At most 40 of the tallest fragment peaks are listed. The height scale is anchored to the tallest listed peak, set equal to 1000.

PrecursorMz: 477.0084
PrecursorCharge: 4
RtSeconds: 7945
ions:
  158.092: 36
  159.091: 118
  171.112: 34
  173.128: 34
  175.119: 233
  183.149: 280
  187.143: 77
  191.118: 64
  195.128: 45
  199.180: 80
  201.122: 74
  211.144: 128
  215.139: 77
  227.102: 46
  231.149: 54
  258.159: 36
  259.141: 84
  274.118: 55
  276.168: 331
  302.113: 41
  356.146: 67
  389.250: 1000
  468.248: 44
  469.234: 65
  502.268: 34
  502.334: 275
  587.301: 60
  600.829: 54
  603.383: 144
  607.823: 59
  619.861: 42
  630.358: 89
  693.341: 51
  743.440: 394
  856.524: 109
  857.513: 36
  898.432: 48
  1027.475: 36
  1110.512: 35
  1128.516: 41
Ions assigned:
158.09: y1-NH3
159.09: imm(W)
175.12: y1
187.14: TI-CO internal
195.13: y3^2
215.14: TI internal
227.10: PE internal
258.16: b2-H2O
259.14: b2-NH3
274.12: DW-CO internal
276.17: b2
302.11: DW internal
356.15: PEE internal
389.25: y3
502.27: b4
502.33: y4
587.30: b9^2
603.38: y5
693.34: b11-H2O^2
Suggested sequence: KFPEELKDWETILTR
Confidence in the match: very high
Modifications: none; Elemental formula: C88H137N21O26; Share of listed intensity explained: 61%; Bonds covered: 7 of 14; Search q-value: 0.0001; Organism: Aquifex aeolicus; Measured neutral mass: 1904.004 Da; Residues whose order the peaks leave open: K1-F2, P3-E4, E5-W9, L13-T14

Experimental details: Sample: Aquifex aeolicus. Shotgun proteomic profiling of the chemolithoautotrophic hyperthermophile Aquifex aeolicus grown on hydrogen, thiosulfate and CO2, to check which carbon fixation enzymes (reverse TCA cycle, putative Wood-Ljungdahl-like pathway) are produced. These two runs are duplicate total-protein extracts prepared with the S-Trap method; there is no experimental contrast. Proteins were subjected to digestion with trypsin. Spectra were recorded on Q Exactive using HCD fragmentation.